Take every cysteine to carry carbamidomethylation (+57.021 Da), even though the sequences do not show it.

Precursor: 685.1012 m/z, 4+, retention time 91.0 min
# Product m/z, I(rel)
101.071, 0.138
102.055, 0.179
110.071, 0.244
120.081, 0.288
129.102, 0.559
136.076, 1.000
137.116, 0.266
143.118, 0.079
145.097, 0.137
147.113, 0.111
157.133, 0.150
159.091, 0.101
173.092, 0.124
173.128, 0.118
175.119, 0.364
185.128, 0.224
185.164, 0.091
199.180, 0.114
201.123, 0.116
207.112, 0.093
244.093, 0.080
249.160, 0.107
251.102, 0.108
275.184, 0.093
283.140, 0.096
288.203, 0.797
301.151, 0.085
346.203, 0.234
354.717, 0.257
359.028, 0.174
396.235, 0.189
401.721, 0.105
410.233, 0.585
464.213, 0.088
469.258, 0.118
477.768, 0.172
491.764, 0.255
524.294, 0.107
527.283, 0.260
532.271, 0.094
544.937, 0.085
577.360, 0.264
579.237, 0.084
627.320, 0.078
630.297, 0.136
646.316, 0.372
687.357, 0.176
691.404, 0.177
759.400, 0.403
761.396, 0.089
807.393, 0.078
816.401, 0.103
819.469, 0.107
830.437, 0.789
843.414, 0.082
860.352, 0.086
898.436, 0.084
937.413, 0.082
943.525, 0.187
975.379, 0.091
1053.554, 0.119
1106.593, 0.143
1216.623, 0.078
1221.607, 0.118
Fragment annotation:
* 136.08 = immonium Y
* 288.20 = y2
* 830.44 = y7
* 410.23 = b7^2
* 759.40 = y6
* 646.32 = y5
* 175.12 = y1
* 577.36 = b5
* 527.28 = b9^2
* 491.76 = b8^2
* 110.07 = immonium H
* 346.20 = b6^2
* 185.13 = int IA
* 943.53 = y8
* 102.06 = immonium E
* 691.40 = b6
* 157.13 = int IA-28
* 1106.59 = y9
* 101.07 = immonium Q
* 1053.55 = b9
* 1221.61 = y10
* 199.18 = a2
* 401.72 = b7-17^2
* 816.40 = b14^2
* 532.27 = y4
* 464.21 = int YDGK
* 301.15 = int DGK
* 244.09 = int NE
* 807.39 = b14-18^2
* 1216.62 = b10
Ranking:
1. LLRGHNQYAYDGKDYIALNEDLR - 0.99
Mods: none | Molecular formula: C121H185N35O38 | Calculated monoisotopic mass: 2736.3620 Da | Precursor mass error: +5.0 ppm | Intensity explained: 63% | Bonds covered: 15 of 22 | Neutral mass: 2736.376 Da

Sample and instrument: Sample origin: Homo sapiens. The sample: material: breast tumour tissue (FFPE) spiked with super-SILAC mix. For these spectra the fragmentation method was HCD.